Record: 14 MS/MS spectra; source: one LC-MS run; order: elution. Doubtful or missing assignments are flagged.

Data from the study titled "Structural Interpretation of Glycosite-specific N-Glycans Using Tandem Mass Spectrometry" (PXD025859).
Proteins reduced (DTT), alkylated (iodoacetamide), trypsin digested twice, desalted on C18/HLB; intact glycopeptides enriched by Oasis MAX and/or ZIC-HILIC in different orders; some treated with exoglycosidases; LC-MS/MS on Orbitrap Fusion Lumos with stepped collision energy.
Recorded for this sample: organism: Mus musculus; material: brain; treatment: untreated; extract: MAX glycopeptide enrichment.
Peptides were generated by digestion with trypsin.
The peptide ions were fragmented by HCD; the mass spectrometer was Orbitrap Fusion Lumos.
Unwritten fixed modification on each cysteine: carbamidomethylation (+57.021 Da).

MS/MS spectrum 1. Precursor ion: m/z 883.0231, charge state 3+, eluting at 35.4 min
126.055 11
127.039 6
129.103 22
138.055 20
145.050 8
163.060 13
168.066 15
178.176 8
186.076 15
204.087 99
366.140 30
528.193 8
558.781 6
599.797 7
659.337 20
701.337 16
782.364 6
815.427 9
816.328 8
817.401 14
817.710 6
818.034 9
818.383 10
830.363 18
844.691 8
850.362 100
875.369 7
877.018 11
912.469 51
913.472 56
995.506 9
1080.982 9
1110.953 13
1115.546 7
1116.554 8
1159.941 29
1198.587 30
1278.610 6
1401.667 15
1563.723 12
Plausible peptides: {"AEKPSALNSEEETHEQS[Phospho]T[Phospho]EQDK": "outside chance", "AEKPS[Phospho]ALNSEEETHEQS[Phospho]TEQDK": "outside chance", "AEKPSALNSEEET[Phospho]HEQS[Phospho]TEQDK": "outside chance", "AEKPSALNS[Phospho]EEETHEQS[Phospho]TEQDK": "outside chance"}
These differ only in where the modification sits.
Observed mass: 2646.047 Da
Assigned peaks, taking the likeliest candidate:
1159.94 → y19^2+
816.33 → y20^3+
129.10 → y1-H2O
1110.95 → y19-H3PO4^2+
850.36 → prec-H3PO4^3+
877.02 → prec-H2O^3+

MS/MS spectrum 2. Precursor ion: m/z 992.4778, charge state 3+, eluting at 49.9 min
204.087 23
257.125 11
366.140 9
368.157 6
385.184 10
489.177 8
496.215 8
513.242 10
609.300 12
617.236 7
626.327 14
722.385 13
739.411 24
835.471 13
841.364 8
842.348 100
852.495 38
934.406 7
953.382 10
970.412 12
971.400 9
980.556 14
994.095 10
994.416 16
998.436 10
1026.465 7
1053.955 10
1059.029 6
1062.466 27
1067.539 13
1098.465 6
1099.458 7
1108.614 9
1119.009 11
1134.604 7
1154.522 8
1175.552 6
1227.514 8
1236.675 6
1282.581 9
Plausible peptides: {"SQM[Oxidation]SMPFQQWEALNDSVKTVGFSLGAT": "outside chance"}
Observed mass: 2974.412 Da
Assigned peaks:
980.56 → y10
953.38 → b8
1062.47 → b18^2+
1067.54 → y20-NH3^2+
1053.96 → b18-NH3^2+

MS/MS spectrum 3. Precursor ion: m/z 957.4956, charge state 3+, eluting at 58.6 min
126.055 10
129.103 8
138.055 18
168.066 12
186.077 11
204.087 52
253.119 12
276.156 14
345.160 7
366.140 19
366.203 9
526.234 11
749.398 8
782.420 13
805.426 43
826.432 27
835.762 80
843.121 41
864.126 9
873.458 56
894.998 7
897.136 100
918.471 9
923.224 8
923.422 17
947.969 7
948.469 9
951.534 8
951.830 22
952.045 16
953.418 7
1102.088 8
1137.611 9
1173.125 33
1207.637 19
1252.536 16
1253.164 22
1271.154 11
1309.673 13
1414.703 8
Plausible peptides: {"NSKPIHTTILNPHVHVIGEDAACIAY": "probable"}
Mass error: +3.6 ppm; Share of listed intensity explained: 15%; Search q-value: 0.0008; Observed mass: 2869.465 Da
Assigned peaks:
253.12 → y2
366.20 → y3
526.23 → y4
1271.15 → y23^2+
895.00 → b16^2+
951.53 → b17^2+
1102.09 → b20^2+
1137.61 → b21^2+
1173.13 → b22^2+
1309.67 → b24^2+

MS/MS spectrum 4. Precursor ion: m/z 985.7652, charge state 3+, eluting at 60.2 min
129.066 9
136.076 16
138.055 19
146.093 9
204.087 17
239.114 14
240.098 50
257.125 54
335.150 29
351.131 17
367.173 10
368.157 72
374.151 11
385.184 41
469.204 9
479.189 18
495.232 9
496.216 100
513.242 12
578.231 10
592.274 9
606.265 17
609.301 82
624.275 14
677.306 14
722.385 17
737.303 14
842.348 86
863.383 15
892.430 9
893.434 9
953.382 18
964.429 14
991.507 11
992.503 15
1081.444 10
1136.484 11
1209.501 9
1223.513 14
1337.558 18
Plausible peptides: {"LSSQCLHQN[Deamidated]GETVYNSGDTWVQDCR": "uncertain", "LSSQCLHQ[Deamidated]NGETVYNSGDTWVQDCR": "outside chance", "LSSQ[Deamidated]CLHQNGETVYNSGDTWVQDCR": "outside chance"}
These differ only in where the modification sits.
Observed mass: 2954.274 Da
Assigned peaks, taking the likeliest candidate:
335.15 → y2
578.23 → y4
677.31 → y5
863.38 → y6
964.43 → y7
1136.48 → y9
1223.51 → y10
1337.56 → y11
136.08 → immonium Y

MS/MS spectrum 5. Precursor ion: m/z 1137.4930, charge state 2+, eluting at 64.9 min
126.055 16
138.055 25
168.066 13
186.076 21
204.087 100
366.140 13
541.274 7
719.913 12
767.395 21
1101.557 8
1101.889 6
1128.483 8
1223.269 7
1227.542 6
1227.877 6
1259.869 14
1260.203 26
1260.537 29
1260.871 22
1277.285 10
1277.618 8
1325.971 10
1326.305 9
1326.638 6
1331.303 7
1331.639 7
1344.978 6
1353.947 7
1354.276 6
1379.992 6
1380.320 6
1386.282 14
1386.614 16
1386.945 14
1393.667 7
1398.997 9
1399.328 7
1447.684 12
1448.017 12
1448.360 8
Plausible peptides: {"METYCNSGSTDTSSVINAVTH": "uncertain"}
Observed mass: 2272.971 Da
Assigned peaks:
541.27 → y5
1331.64 → y13
1128.48 → prec-H2O^2+

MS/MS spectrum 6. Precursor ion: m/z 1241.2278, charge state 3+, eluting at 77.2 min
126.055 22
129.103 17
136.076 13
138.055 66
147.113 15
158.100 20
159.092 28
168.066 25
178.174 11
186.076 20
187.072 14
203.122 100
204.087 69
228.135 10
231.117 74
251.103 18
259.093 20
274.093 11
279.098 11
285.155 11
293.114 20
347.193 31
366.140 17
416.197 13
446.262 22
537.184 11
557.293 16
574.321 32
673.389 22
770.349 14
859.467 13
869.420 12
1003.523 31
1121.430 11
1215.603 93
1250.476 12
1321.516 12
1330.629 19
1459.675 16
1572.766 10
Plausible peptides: {"MVVGGAQAGDSGTYHCTAAEWIQ[Deamidated]DPDGSWVQVAEK": "probable"}
Mass error: +4.2 ppm; Share of listed intensity explained: 57%; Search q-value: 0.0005; Protein match: Immunoglobulin superfamily member 8 (Igsf8, Q8R366); Observed mass: 3720.662 Da
Assigned peaks:
147.11 → y1
347.19 → y3
446.26 → y4
574.32 → y5
673.39 → y6
859.47 → y7
1003.52 → y9
1215.60 → y11
1330.63 → y12
1459.68 → y13
1572.77 → y14
231.12 → b2
129.10 → y1-H2O
557.29 → y5-NH3
203.12 → a2
228.14 → internal-VQ
285.16 → internal-VGGA
136.08 → immonium Y
159.09 → immonium W

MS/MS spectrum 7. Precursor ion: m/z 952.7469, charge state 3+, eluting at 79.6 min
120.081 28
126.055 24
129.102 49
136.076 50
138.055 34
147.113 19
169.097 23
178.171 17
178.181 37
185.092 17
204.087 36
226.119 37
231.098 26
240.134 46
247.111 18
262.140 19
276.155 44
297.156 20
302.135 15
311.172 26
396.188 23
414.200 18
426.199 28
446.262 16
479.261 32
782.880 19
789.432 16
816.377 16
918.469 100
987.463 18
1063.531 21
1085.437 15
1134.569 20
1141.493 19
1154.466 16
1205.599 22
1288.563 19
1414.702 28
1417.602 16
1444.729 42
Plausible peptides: {"TEATQGLDYVPSAGTIS[Phospho]PTSS[Phospho]LEEDK": "uncertain", "TEATQGLDYVPSAGTIS[Phospho]PTS[Phospho]SLEEDK": "outside chance", "TEATQGLDYVPSAGTIS[Phospho]PT[Phospho]SSLEEDK": "outside chance"}
These differ only in where the modification sits.
Observed mass: 2855.219 Da
Assigned peaks, taking the likeliest candidate:
147.11 → y1
262.14 → y2
1085.44 → y9
231.10 → b2
302.14 → b3
816.38 → b8
129.10 → y1-H2O
987.46 → y9-H3PO4
1154.47 → y10-H3PO4
136.08 → immonium Y

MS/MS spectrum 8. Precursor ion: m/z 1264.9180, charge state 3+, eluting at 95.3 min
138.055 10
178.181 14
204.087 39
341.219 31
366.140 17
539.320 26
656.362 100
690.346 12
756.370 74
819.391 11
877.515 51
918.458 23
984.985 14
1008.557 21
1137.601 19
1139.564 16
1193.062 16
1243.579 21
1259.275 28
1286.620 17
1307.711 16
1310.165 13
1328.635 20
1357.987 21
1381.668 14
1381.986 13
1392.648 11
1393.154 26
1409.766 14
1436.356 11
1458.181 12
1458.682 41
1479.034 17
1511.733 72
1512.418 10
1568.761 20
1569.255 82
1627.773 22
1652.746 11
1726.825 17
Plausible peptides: {"IYEGQVEVN[Deamidated]GGEYNVESIDGQPGAFTCYLDAGLAR": "uncertain", "IYEGQVEVNGGEYN[Deamidated]VESIDGQPGAFTCYLDAGLAR": "outside chance"}
These differ only in where the modification sits.
Observed mass: 3791.732 Da
Assigned peaks, taking the likeliest candidate:
1286.62 → y11
1511.73 → y14
756.37 → y14^2+
690.35 → b6
819.39 → b7
918.46 → b8
1652.75 → b15

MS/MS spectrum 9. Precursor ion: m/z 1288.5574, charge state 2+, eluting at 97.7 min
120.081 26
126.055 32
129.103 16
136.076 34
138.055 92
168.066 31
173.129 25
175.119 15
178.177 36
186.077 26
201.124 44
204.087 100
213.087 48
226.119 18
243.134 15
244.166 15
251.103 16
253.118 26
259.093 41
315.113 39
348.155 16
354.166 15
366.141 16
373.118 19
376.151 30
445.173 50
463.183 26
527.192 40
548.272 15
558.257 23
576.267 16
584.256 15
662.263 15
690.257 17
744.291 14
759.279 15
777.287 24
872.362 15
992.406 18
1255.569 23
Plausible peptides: {"EELETCMVNQSPGCPDYSILSF": "uncertain"}
Observed mass: 2575.100 Da
Assigned peaks:
253.12 → y2
1255.57 → y11
259.09 → b2
992.41 → b8
354.17 → b3-H2O
584.26 → b5-H2O
744.29 → b6-H2O
120.08 → immonium F
136.08 → immonium Y

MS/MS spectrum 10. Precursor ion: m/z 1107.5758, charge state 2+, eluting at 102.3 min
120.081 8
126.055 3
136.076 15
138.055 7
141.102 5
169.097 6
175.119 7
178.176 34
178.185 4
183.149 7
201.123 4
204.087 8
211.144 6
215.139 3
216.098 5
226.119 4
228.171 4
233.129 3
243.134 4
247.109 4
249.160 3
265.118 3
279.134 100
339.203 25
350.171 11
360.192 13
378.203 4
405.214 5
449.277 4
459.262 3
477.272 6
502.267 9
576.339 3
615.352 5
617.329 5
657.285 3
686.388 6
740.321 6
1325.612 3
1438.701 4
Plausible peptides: {"YTIVVSATASDAAPLQYLAPY": "probable"}
Mass error: +5.2 ppm; Share of listed intensity explained: 67%; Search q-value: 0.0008; Observed mass: 2213.137 Da
Assigned peaks:
279.13 → y2
350.17 → y3
265.12 → b2
378.20 → b3
477.27 → b4
576.34 → b5
247.11 → b2-H2O
360.19 → b3-H2O
459.26 → b4-H2O
449.28 → a4
141.10 → internal-AP-CO
169.10 → internal-AP
183.15 → internal-PL-CO
211.14 → internal-PL
215.14 → internal-TI
339.20 → internal-PLQ
405.21 → internal-LQY
502.27 → internal-PLQY
615.35 → internal-PLQYL
686.39 → internal-PLQYLA
136.08 → immonium Y

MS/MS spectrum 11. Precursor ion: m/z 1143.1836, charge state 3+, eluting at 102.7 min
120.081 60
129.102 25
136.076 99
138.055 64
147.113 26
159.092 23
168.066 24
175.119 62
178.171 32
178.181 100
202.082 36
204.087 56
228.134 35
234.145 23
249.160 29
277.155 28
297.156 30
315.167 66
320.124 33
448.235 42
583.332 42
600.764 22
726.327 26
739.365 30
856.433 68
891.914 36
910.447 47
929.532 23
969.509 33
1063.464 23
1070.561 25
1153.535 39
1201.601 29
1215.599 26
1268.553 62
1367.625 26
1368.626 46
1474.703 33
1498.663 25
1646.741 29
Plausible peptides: {"HGHLN[Deamidated]VVGMVGSIDNDFCGTDMTIGTDSALHR": "uncertain", "HGHLNVVGMVGSIDN[Deamidated]DFCGTDMTIGTDSALHR": "outside chance"}
These differ only in where the modification sits.
Observed mass: 3426.529 Da
Assigned peaks, taking the likeliest candidate:
175.12 → y1
583.33 → y5
856.43 → y8
969.51 → y9
1070.56 → y10
1201.60 → y11
1474.70 → y14
1063.46 → y19^2+
1646.74 → b16
120.08 → immonium F

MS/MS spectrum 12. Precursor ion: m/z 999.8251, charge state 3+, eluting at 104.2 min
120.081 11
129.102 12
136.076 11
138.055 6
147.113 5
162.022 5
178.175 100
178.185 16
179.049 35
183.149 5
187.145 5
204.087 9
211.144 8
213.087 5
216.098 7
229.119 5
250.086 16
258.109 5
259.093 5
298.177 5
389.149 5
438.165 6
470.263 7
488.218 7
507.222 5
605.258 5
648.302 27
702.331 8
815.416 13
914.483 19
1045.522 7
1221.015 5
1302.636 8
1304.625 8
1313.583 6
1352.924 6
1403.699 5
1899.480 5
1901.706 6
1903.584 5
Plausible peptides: {"KVEETDIVMQEVETVSQQYLPLSTAC": "probable"}
Mass error: +5.9 ppm; Share of listed intensity explained: 43%; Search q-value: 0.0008; Observed mass: 2996.453 Da
Assigned peaks:
179.05 → y1
250.09 → y2
438.17 → y4
648.30 → y6
702.33 → b6
815.42 → b7
914.48 → b8
1045.52 → b9
1302.64 → b11
211.14 → b2-NH3
298.18 → internal-PLS
389.15 → internal-MQE
470.26 → internal-PLSTA
488.22 → internal-VMQE
507.22 → internal-SQQY
136.08 → immonium Y

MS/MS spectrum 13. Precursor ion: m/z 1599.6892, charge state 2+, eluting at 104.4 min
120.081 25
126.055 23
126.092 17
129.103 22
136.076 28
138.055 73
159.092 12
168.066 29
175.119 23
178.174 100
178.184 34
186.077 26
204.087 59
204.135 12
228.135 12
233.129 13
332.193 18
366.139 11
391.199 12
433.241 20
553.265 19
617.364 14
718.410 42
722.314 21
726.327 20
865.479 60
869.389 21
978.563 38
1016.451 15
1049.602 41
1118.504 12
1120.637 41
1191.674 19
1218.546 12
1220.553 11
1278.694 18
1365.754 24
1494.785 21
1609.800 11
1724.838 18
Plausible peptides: {"VYQTS[Phospho]PTDEDEEDDESSAAALFTSELLR": "favoured", "VYQT[Phospho]SPTDEDEEDDESSAAALFTSELLR": "outside chance", "VYQTSPT[Phospho]DEDEEDDESSAAALFTSELLR": "outside chance"}
These differ only in where the modification sits.
Protein match: Traf2 and NCK-interacting protein kinase (Tnik, P83510); Observed mass: 3197.364 Da
Assigned peaks, taking the likeliest candidate:
175.12 → y1
617.36 → y5
718.41 → y6
865.48 → y7
978.56 → y8
1049.60 → y9
1120.64 → y10
1191.67 → y11
1494.79 → y14
1609.80 → y15
1724.84 → y16
391.20 → b3
120.08 → immonium F
136.08 → immonium Y

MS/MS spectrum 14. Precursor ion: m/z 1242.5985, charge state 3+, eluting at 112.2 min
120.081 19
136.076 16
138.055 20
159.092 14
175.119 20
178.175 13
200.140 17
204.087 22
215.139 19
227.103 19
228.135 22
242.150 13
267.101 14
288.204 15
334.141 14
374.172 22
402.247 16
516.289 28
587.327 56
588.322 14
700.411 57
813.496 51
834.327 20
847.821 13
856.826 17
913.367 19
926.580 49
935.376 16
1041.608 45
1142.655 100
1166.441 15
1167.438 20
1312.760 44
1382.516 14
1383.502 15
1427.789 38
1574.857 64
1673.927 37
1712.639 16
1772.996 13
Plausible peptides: {"EIYCHMTCATDTNN[Deamidated]IQVVFDAVTDIIIANNLR": "uncertain", "EIYCHMTCATDTN[Deamidated]NIQVVFDAVTDIIIANNLR": "uncertain"}
These differ only in where the modification sits.
Observed mass: 3724.774 Da
Assigned peaks, taking the likeliest candidate:
175.12 → y1
288.20 → y2
402.25 → y3
516.29 → y4
587.33 → y5
700.41 → y6
813.50 → y7
926.58 → y8
1041.61 → y9
1142.66 → y10
1312.76 → y12
1427.79 → y13
1574.86 → y14
1673.93 → y15
1773.00 → y16
834.33 → b6
935.38 → b7
1166.44 → b9
1382.52 → b11
1712.64 → b14
856.83 → b14^2+
913.37 → b15^2+
847.82 → b14-H2O^2+
215.14 → a2
200.14 → internal-QV-CO
228.14 → internal-QV
242.15 → internal-IQ
334.14 → internal-FDA
120.08 → immonium F
136.08 → immonium Y
1167.44 → b9 iso1